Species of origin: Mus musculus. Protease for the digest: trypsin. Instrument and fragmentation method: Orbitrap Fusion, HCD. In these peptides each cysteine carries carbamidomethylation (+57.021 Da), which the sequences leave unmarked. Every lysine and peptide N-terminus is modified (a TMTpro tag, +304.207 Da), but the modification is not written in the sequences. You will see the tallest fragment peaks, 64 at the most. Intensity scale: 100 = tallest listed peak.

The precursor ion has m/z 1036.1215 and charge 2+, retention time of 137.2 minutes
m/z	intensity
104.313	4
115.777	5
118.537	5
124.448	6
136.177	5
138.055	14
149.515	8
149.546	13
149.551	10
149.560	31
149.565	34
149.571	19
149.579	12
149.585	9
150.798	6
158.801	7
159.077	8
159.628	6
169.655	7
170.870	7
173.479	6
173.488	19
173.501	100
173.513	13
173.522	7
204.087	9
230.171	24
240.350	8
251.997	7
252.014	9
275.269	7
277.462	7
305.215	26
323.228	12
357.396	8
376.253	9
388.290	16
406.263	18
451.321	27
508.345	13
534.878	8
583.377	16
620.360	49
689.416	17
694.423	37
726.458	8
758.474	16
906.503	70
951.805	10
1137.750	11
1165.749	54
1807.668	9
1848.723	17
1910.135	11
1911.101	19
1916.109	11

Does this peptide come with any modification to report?
No, none.

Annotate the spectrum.
451.321 y1, 508.345 y2, 694.423 y3, 906.503 y5, 406.263 b1, 620.360 b3, 1165.749 b5, 583.377 b5++, 689.416 b7++, 1137.750 a5, 758.474 internal-DLKP, 305.215 whole tag

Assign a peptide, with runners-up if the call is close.
TVDLKPDWGK (very high, 99%)

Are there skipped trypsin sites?
Zero missed sites.

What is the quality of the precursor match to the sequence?
The theoretical value, m/z 1036.1220, yields a relative error of -0.5 ppm.

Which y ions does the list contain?
y1, y2, y3 and y5.

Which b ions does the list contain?
b1, b3, b5 and b7.